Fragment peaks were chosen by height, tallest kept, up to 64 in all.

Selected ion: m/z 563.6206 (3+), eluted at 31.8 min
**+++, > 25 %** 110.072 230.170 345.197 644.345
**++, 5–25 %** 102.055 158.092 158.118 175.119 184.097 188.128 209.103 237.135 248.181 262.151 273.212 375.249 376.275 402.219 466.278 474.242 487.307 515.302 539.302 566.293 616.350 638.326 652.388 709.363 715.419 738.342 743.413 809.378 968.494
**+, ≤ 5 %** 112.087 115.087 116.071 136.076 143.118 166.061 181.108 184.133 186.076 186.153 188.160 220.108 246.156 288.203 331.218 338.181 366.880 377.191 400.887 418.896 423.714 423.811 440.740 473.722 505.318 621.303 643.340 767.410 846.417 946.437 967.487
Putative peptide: [TMT6plex]-DGIEVHAGDK[Succinyl]YR
Estimated confidence: medium
Observed mass: 1687.840 Da
Identified fragments: 175.119 = y1 | 338.181 = y2 | 566.293 = y3 | 738.342 = y5 | 809.378 = y6 | 946.437 = y7 | 473.722 = y7^2 | 345.197 = b1 | 402.219 = b2 | 515.302 = b3 | 644.345 = b4 | 743.413 = b5 | 440.740 = b6^2 | 158.092 = y1-NH3 | 487.307 = a3 | 616.350 = a4 | 715.419 = a5 | 181.108 = int. HA-CO | 209.103 = int. HA | 237.135 = int. VH | 102.055 = imm E | 110.072 = imm H | 112.087 = imm R-NH3 | 136.076 = imm Y | 230.170 = intact tag

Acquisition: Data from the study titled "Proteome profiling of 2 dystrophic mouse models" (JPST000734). Sample origin: Mus musculus. Recorded for this sample: strain: C57BL/6 background; material: tibialis anterior muscle; health: mixed: healthy and Duchenne muscular dystrophy models; time: 16 weeks of age; multiplexed genotypes: wild type, mdx, mdx52 (3 mice each); fraction: IEF fraction 21. The enzyme used for digestion was trypsin. Spectra were acquired by HCD fragmentation; the instrument was Q Exactive.